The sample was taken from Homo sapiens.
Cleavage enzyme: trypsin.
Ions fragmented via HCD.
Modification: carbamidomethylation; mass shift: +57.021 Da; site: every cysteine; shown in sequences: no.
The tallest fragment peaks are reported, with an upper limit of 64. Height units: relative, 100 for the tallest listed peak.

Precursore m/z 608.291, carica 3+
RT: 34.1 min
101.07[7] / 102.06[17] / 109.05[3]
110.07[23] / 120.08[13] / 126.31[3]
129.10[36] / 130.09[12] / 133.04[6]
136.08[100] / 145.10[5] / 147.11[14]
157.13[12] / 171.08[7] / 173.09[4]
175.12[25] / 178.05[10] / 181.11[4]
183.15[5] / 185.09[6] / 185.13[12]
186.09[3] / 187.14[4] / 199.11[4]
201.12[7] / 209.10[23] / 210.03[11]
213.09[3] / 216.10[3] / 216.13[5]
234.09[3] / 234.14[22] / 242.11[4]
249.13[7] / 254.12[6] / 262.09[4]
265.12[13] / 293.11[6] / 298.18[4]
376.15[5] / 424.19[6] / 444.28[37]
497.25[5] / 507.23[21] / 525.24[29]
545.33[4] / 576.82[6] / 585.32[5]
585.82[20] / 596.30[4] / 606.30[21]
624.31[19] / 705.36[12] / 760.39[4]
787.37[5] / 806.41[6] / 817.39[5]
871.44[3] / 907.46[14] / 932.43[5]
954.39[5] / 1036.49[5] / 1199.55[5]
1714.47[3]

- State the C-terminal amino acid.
  Lysine, symbol K.

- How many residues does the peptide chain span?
  16 residues in total.

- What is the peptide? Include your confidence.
  HATNTVYETTCTPISK
P(correct): 0.99

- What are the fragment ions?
  147.11 y1, 234.14 y2, 444.28 y4, 545.33 y5, 705.36 y6, 806.41 y7, 907.46 y8, 1036.49 y9, 1199.55 y10, 209.10 b2, 424.19 b4, 525.24 b5, 624.31 b6, 787.37 b7, 129.10 y1-H2O, 130.09 y1-NH3, 216.13 y2-H2O, 507.23 b5-H2O, 254.12 b5-H2O 2+, 606.30 b6-H2O, 181.11 a2, 497.25 a5, 145.10 int(AT-CO), 173.09 int(AT), 199.11 int(TP), 201.12 int(TV), 216.10 int(TN), 234.09 int(TC-CO), 262.09 int(TC), 265.12 int(YE-CO), 293.11 int(YE), 298.18 int(PIS), 102.06 imm(E), 110.07 imm(H), 133.04 imm(C(cam)), 136.08 imm(Y)